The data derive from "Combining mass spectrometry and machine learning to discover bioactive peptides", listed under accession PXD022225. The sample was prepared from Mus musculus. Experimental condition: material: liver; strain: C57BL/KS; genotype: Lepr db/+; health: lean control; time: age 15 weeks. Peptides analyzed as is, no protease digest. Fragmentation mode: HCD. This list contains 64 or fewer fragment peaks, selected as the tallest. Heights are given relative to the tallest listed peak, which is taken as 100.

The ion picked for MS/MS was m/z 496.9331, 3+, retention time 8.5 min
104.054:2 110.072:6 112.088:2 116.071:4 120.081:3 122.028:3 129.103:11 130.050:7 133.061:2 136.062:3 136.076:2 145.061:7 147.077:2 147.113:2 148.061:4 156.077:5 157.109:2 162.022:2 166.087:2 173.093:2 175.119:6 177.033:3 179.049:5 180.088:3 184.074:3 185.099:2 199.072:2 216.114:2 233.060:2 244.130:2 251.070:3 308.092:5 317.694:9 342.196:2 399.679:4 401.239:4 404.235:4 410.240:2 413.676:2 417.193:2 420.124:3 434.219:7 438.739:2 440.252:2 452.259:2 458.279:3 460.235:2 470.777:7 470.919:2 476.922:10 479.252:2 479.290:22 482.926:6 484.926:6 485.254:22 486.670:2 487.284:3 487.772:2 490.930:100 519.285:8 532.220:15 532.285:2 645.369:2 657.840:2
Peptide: MERDRRISGVNR
Assignment confidence: 99%
Lower-ranked matches: n/a
Modified residues: none
Mass error: +2.4 ppm
Bonds covered: 7 of 11
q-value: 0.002
Order not fixed by the main ion series: M1-E2, S8-N11
Peak labels:
104.054 2 imm. M
110.072 6 none
112.088 2 imm. R-NH3
116.071 4 none
120.081 3 none
122.028 3 none
129.103 11 none
130.050 7 none
133.061 2 none
136.062 3 none
136.076 2 none
145.061 7 internal SG
147.077 2 none
147.113 2 none
148.061 4 none
156.077 5 none
157.109 2 y1-H2O
162.022 2 none
166.087 2 none
173.093 2 none
175.119 6 y1
177.033 3 none
179.049 5 none
180.088 3 none
184.074 3 none
185.099 2 none
199.072 2 none
216.114 2 none
233.060 2 none
244.130 2 internal SGV
251.070 3 none
308.092 5 none
317.694 9 none
342.196 2 none
399.679 4 none
401.239 4 y7++
404.235 4 none
410.240 2 y10+++
413.676 2 none
417.193 2 b3
420.124 3 none
434.219 7 none
438.739 2 none
440.252 2 none
452.259 2 none
458.279 3 none
460.235 2 none
470.777 7 y8-NH3++
470.919 2 none
476.922 10 none
479.252 2 none
479.290 22 y8++
482.926 6 none
484.926 6 none
485.254 22 none
486.670 2 none
487.284 3 none
487.772 2 none
490.930 100 precursor-H2O+++
519.285 8 none
532.220 15 b4
532.285 2 y5
645.369 2 y6
657.840 2 b11++